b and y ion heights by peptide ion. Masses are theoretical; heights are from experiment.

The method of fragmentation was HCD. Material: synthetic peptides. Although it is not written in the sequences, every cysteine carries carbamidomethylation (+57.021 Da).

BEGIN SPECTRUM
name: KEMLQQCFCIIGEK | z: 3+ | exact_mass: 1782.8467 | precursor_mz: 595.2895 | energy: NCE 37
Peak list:
147.113  46 [y1]
258.145  36 [b2]
276.155  6 [y2]
315.668  14 [b5^2]
333.177  100 [y3]
379.697  4 [b6^2]
389.185  30 [b3]
446.261  80 [y4]
502.269  61 [b4]
559.345  39 [y5]
630.328  35 [b5]
719.376  61 [y6]
758.387  23 [b6]
866.444  48 [y7]
918.417  12 [b7]
1026.475  20 [y8]
END SPECTRUM

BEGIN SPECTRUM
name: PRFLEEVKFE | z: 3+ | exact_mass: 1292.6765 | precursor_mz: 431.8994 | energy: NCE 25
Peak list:
148.060  37 [y1]
201.118  15 [b3^2]
254.161  27 [b2]
257.660  20 [b4^2]
295.129  24 [y2]
322.182  100 [b5^2]
386.703  46 [b6^2]
401.230  41 [b3]
423.224  57 [y3]
514.314  79 [b4]
522.292  68 [y4]
573.819  20 [b9^2]
598.819  14 [y9^2]
643.356  43 [b5]
651.335  58 [y5]
772.399  22 [b6]
780.377  19 [y6]
871.467  10 [b7]
END SPECTRUM

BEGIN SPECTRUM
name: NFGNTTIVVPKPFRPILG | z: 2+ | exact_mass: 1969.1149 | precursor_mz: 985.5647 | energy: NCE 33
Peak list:
262.119  12 [b2]
319.140  6 [b3]
433.183  3 [b4]
534.231  4 [b5]
555.361  2 [y5]
635.278  3 [b6]
799.482  19 [y7]
927.577  2 [y8]
1024.630  100 [y9]
1123.699  37 [y10]
1222.767  40 [y11]
1335.851  17 [y12]
1436.899  13 [y13]
1537.946  7 [y14]
1709.011  4 [y16]
END SPECTRUM

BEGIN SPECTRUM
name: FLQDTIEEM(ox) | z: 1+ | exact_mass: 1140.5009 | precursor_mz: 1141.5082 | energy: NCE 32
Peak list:
166.053  81 [y1]
261.160  96 [b2]
295.096  68 [y2]
389.218  89 [b3]
424.138  29 [y3]
504.245  68 [b4]
537.222  35 [y4]
605.293  100 [b5]
638.270  10 [y5]
718.377  21 [b6]
847.420  14 [b7]
881.356  7 [y7]
END SPECTRUM

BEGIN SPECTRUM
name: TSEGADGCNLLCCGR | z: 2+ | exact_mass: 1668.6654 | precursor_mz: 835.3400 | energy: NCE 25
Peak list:
175.119  8 [y1]
189.087  12 [b2]
232.140  18 [y2]
318.130  6 [b3]
375.151  2 [b4]
392.171  43 [y3]
446.188  8 [b5]
552.202  100 [y4]
561.215  13 [b6]
618.237  2 [b7]
648.268  3 [y11^2]
665.286  71 [y5]
676.779  19 [y12^2]
741.300  33 [y13^2]
778.370  27 [y6]
784.816  8 [y14^2]
892.413  29 [y7]
1005.394  15 [b10]
1052.443  22 [y8]
1109.465  63 [y9]
1118.478  6 [b11]
1224.492  76 [y10]
1278.509  2 [b12]
1295.529  17 [y11]
1352.550  33 [y12]
1481.593  7 [y13]
END SPECTRUM

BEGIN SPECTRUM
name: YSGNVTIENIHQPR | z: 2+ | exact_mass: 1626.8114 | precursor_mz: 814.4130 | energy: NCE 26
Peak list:
272.172  44 [y2]
400.230  24 [y3]
422.167  18 [b4]
521.235  16 [b5]
537.289  24 [y4]
603.833  12 [y10^2]
660.855  10 [y11^2]
689.365  25 [y12^2]
732.881  16 [y13^2]
764.416  17 [y6]
893.459  47 [y7]
1006.543  40 [y8]
1107.591  100 [y9]
1206.659  12 [y10]
1228.596  24 [b11]
1356.654  15 [b12]
1464.755  11 [y13]
END SPECTRUM

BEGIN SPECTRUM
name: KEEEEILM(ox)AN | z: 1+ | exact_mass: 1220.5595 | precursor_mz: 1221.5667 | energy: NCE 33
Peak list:
258.145  13 [b2]
351.133  10 [y3]
387.187  15 [b3]
464.217  7 [y4]
516.230  17 [b4]
645.273  61 [b5]
758.357  100 [b6]
871.441  76 [b7]
1018.476  18 [b8]
1089.513  16 [b9]
END SPECTRUM

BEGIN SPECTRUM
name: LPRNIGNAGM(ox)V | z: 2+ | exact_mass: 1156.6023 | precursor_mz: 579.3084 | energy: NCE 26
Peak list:
118.086  4 [y1]
211.144  2 [b2]
265.122  42 [y2]
322.143  32 [y3]
367.245  5 [b3]
383.222  3 [b7^2]
393.180  15 [y4]
418.741  8 [b8^2]
447.251  52 [b9^2]
481.288  9 [b4]
520.769  100 [b10^2]
522.766  33 [y10^2]
564.245  14 [y6]
594.372  27 [b5]
651.394  16 [b6]
677.329  3 [y7]
765.437  43 [b7]
791.372  1 [y8]
836.474  60 [b8]
893.495  86 [b9]
947.473  6 [y9]
1040.531  15 [b10]
1044.526  8 [y10]
END SPECTRUM